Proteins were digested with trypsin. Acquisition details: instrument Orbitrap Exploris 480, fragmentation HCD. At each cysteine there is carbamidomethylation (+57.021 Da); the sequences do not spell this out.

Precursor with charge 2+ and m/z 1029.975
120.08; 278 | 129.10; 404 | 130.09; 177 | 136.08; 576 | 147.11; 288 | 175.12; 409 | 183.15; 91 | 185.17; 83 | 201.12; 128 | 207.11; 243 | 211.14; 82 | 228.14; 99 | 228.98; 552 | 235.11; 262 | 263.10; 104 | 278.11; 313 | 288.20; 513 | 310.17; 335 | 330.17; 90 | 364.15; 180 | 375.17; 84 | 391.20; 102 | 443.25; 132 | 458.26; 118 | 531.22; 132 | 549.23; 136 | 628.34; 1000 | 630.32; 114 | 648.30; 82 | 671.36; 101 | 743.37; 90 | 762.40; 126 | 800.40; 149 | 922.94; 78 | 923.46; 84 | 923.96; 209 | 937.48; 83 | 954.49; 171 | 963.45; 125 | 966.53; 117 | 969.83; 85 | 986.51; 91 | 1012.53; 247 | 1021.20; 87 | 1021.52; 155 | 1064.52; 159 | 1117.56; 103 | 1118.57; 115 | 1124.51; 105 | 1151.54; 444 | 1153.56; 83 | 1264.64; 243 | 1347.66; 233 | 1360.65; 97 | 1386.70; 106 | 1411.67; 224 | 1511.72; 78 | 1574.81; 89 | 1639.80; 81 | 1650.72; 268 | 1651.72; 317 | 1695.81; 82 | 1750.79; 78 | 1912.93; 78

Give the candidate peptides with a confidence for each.
DFGTGAVM[+15.9949]ISTYGDPQDIR, 95% / DFTGGAVM[+15.9949]ISTYGDPQDIR, 5%
The order of two neighbouring residues is in doubt.

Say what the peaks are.
628.34,y5
136.08,immonium Y
288.20,y2
1151.54,y10
175.12,y1
120.08,immonium F
235.11,a2
1264.64,y11
1347.66,y12-CH4SO
1411.67,y12
1064.52,y9
800.40,y7
549.23,b6
531.22,b6-H2O
201.12,internal IS
963.45,y8
263.10,b2
228.14,internal GAV
743.37,y6
375.17,internal GAVM[+15.9949]
648.30,b7